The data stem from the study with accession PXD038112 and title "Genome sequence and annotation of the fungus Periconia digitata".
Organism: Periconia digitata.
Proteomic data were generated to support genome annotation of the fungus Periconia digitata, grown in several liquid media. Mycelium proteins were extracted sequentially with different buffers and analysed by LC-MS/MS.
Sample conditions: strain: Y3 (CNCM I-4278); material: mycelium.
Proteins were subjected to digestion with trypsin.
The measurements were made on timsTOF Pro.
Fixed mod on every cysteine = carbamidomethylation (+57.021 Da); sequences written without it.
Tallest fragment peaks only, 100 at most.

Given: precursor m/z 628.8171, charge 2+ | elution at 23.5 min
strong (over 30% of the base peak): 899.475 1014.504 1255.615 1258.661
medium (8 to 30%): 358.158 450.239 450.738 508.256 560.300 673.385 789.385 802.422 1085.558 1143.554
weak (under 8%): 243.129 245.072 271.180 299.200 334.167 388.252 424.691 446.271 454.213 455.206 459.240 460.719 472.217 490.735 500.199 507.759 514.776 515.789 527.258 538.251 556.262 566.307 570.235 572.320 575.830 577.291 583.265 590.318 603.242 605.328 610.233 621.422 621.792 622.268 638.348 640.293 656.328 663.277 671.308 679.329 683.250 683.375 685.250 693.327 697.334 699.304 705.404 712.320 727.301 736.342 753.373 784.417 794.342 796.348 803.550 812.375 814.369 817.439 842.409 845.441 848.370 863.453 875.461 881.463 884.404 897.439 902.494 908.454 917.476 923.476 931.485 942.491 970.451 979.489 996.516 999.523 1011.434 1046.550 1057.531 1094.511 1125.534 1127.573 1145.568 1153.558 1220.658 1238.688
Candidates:
1. LEDPEIDGAGIK (99%)
Modified residues: none | Calculated mass: 1255.6296 Da | Intensity explained: 50% | Backbone bonds with an ion: 7 of 11 | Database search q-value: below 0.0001 | Source protein: Uncharacterized protein (PDIGIT_LOCUS8684, A0A9W4XP30) | Protein positions: 165-176 | Protein's organism: Periconia digitata | Measured neutral mass: 1255.620 Da
Fragment ions: 243.129 is b2; 358.158 is b3; 388.252 is y4; 450.239 is y9^2; 455.206 is b4; 507.759 is y10^2; 560.300 is y6; 583.265 is internal PEIDGA; 673.385 is y7; 679.329 is b6-H2O; 697.334 is b6; 784.417 is y8-H2O; 794.342 is b7-H2O; 802.422 is y8; 881.463 is y9-H2O; 899.475 is y9; 1014.504 is y10; 1125.534 is y11-H2O; 1143.554 is y11